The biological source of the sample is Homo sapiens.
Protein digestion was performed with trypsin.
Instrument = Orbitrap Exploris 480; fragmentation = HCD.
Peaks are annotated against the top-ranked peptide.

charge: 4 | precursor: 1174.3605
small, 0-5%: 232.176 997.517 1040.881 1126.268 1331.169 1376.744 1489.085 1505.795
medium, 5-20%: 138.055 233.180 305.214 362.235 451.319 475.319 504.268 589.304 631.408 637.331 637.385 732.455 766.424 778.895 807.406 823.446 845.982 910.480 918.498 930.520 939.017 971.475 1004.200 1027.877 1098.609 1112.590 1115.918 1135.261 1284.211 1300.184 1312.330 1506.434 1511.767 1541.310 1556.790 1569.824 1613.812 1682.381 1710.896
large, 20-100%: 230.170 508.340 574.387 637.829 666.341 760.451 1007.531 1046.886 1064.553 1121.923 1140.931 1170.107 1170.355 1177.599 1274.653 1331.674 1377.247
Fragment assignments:
y1 +K(+304.21): 451.319
y2 +G: 508.340
y3 +E: 637.385
y4 +E: 766.424
y5 +G: 823.446
y6 +S: 910.480
y7 +P: 1007.531
y7++: 504.268
y8 +G: 1064.553
y9 +P(+15.99): 1177.599
y9++: 589.304
y10 +P: 1274.653
y10++: 637.829
y11 +G: 1331.674
y11++: 666.341
y13 +PQ: 1556.790
y13++: 778.895
y14 +G: 1613.812
y14++: 807.406
y18++: 971.475
y33+++: 1312.330
b1 +(+304.21)-G: 362.235
b2 +L: 475.319
b3 +V: 574.387
b4 +G: 631.408
b5 +E: 760.451
b7 +P(+15.99)G: 930.520
b12++: 845.982
b14++ +GE: 939.017
b18++: 1284.211
b20++ +GE: 1377.247
b20+++: 918.498
b23++ +P(+15.99)GS: 1505.795
b23+++: 1004.200
b24++ +A: 1541.310
b24+++: 1027.877
b25++ +G: 1569.824
b25+++: 1046.886
b27++ +PQ: 1682.381
b27+++: 1121.923
b28++ +G: 1710.896
b28+++: 1140.931
a5: 732.455
precursor-NH3++++: 1170.107
cleaved tag: 305.214
precursor-NH3++++ 13C: 1170.355
Candidates: {"(+304.21)-GLVGEP(+15.99)GP(+15.99)AGSK(+304.21)GESGNK(+304.21)GEP(+15.99)GSAGPQGPP(+15.99)GPSGEEGK(+304.21)": "likely, 70%"}
Measured neutral mass: 4693.413 Da